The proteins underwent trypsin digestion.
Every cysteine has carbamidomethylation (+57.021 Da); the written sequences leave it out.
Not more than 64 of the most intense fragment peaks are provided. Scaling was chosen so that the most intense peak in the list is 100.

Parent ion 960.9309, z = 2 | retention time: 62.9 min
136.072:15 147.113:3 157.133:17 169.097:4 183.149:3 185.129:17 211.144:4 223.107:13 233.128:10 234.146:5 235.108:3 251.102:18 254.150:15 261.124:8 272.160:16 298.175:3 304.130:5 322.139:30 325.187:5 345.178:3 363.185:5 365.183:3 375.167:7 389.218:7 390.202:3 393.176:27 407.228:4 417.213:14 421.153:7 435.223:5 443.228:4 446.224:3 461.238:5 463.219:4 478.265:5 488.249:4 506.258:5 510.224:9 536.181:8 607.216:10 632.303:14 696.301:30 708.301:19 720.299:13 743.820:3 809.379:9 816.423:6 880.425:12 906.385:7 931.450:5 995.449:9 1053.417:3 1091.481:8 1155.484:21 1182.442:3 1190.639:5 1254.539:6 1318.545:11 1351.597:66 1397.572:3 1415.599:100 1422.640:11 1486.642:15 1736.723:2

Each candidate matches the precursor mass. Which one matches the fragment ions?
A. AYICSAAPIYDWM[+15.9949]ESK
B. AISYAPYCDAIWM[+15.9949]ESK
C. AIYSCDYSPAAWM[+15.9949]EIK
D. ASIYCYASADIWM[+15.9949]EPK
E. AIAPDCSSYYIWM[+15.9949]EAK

Answer B: AISYAPYCDAIWM[+15.9949]ESK. b and y ions matched in the spectrum: 6 for A, 19 for B, 6 for C, 5 for D and 3 for E.

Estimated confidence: 0.99
Fragment matches:
* 147.113 = y1
* 157.133 = a2
* 169.097 = int(AP)
* 185.129 = b2
* 223.107 = int(SY-CO)
* 233.128 = int(PY-CO)
* 234.146 = y2
* 235.108 = int(YA)
* 251.102 = int(SY)
* 254.150 = b3-H2O
* 261.124 = int(PY)
* 272.160 = b3
* 304.130 = int(SYA-H2O)
* 322.139 = int(SYA)
* 345.178 = y3-H2O
* 363.185 = y3
* 407.228 = a4
* 417.213 = b4-H2O
* 421.153 = int(PYC)
* 435.223 = b4
* 446.224 = y4-CH4SO
* 478.265 = a5
* 488.249 = b5-H2O
* 506.258 = b5
* 510.224 = y4
* 536.181 = int(PYCD)
* 607.216 = int(PYCDA)
* 632.303 = y5-CH4SO
* 696.301 = y5
* 708.301 = y11(2+)
* 720.299 = int(PYCDAI)
* 743.820 = y12(2+)
* 809.379 = y6
* 816.423 = y7-CH4SO
* 880.425 = y7
* 931.450 = y8-CH4SO
* 995.449 = y8
* 1091.481 = y9-CH4SO
* 1155.484 = y9
* 1254.539 = y10-CH4SO
* 1318.545 = y10
* 1351.597 = y11-CH4SO
* 1397.572 = y11-H2O
* 1415.599 = y11
* 1422.640 = y12-CH4SO
* 1486.642 = y12
* 1736.723 = y14